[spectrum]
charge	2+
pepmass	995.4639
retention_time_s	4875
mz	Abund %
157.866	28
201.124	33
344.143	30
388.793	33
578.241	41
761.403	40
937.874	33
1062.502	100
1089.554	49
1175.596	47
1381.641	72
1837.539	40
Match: EVDADGDLIAVSNLNDSDK (0.60) or another sequence or form (0.40)
Observed mass: 1988.913 Da
Annotated peaks:
- 578.241: y5
- 1062.502: y10
- 1175.596: y11
- 344.143: b3
- 201.124: a2

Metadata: The analysed material came from Homo sapiens. Protease for the digest: trypsin. The spectra were recorded on Orbitrap Fusion Lumos.